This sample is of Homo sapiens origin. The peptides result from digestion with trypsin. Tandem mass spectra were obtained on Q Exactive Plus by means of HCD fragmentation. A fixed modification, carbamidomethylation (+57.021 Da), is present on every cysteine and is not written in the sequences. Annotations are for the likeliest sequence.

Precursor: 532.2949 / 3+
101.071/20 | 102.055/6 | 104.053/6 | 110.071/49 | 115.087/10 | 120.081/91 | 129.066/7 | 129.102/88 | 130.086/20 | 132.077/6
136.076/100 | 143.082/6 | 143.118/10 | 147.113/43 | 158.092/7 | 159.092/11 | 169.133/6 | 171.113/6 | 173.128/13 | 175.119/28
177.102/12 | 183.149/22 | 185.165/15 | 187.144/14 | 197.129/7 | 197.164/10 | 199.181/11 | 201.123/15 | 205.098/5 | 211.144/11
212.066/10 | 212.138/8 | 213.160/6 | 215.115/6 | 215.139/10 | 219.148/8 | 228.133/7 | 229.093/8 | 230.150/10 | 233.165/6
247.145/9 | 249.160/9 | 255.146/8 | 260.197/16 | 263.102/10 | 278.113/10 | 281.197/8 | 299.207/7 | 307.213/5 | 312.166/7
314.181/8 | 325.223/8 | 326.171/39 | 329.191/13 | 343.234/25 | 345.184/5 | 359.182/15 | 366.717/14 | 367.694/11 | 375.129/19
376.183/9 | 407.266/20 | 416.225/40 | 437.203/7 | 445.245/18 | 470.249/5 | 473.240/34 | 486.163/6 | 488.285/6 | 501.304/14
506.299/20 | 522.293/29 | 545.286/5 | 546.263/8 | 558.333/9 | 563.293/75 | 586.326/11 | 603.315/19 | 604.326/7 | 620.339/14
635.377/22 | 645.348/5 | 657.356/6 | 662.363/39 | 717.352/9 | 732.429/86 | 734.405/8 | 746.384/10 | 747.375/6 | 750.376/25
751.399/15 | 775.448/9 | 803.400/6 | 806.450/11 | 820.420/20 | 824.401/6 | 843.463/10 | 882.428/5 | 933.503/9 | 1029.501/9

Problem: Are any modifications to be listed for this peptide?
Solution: No.

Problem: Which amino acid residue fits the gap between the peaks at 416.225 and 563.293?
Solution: Spacing 147.068 -> phenylalanine (F), residue mass 147.068.

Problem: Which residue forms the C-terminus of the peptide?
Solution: That is arginine (R).

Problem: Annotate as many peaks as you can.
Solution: 175.119 y1 +R; 329.191 y3 +GP; 416.225 y4 +S; 563.293 y5 +F; 662.363 y6 +V; 775.448 y7 +I; 230.150 b2 +TK; 657.356 b6; 820.420 b7 +Y; 933.503 b8 +I; 158.092 y1-NH3; 255.146 y2-NH3; 312.166 y3-NH3; 545.286 y5-H2O; 546.263 y5-NH3; 212.138 b2-H2O; 803.400 b7-NH3; 101.071 immonium Q; 102.055 immonium E; 120.081 immonium F; 136.076 immonium Y

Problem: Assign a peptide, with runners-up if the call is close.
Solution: TKEQLGYIVFSGPR 90%
Probable co-eluting peptide: KTLYNNQPIDFLK (3+), giving 147.113 y1; 260.197 y2; 343.234 b3; 407.266 y3; 506.299 b4; 522.293 y4; 620.339 b5; 635.377 y5; 732.429 y6